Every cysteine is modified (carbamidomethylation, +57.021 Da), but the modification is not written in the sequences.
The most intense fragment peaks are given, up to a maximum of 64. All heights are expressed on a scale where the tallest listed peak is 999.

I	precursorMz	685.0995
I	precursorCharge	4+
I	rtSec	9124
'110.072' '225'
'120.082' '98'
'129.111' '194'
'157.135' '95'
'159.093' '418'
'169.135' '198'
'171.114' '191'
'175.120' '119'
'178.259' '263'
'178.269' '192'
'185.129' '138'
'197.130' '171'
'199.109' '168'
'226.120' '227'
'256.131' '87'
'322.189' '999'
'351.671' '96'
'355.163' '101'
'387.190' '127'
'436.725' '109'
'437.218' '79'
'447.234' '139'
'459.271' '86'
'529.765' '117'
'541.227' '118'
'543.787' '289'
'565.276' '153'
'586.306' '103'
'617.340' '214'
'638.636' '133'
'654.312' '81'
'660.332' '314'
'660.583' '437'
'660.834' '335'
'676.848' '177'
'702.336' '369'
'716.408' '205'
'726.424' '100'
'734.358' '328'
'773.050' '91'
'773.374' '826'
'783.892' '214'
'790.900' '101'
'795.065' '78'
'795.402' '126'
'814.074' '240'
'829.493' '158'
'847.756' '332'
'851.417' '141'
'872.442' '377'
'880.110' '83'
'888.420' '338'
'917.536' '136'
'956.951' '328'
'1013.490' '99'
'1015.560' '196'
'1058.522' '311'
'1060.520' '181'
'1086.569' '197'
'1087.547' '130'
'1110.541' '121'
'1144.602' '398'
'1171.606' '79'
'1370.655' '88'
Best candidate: VPTGPIFIHGGGNFGDIWVAHQDFR
ID confidence: 99%
Close rivals: none in contention
Formula: C128H181N35O33
Backbone bonds with an ion: 16 of 24
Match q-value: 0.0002
From protein: Exopolysaccharide polymerization protein (pssK, Q2K5A5)
Protein positions: 81-105
Fragment matches: 175.120 -> y1, 322.189 -> y2, 437.218 -> y3, 565.276 -> y4, 702.336 -> y5, 351.671 -> y5^2+, 773.374 -> y6, 387.190 -> y6^2+, 872.442 -> y7, 436.725 -> y7^2+, 1058.522 -> y8, 529.765 -> y8^2+, 1171.606 -> y9, 586.306 -> y9^2+, 888.420 -> y16^2+, 956.951 -> y17^2+, 1013.490 -> y18^2+, 795.065 -> y21^3+, 814.074 -> y22^3+, 847.756 -> y23^3+, 880.110 -> y24^3+, 660.332 -> y24^4+, 197.130 -> b2, 783.892 -> b16^2+, 169.135 -> a2, 171.114 -> VA internal, 199.109 -> PT internal, 256.131 -> PTG internal, 110.072 -> immonium H, 120.082 -> immonium F, 159.093 -> immonium W, 660.583 -> y24^4+ 13C, 660.834 -> y24^4+ 13C2, 795.402 -> y21^3+ 13C

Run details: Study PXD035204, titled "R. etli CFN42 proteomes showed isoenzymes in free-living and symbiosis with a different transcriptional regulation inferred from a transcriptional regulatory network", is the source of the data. Taxonomy: Rhizobium etli CFN 42. Comparative proteomics of Rhizobium etli CFN42 grown free-living for 6 h in ammonium-succinate minimal medium versus bacteroids isolated from Phaseolus vulgaris nodules at 18 days post-inoculation. Protein profiles were used to identify condition-specific isoenzymes and to infer transcriptional regulatory networks for each state. Recorded for this sample: strain: CFN42; material: bacteroids from root nodules; setting: symbiosis with Phaseolus vulgaris; time: 18 days post-inoculation. Proteins were proteolysed with trypsin. Setup: LTQ, HCD.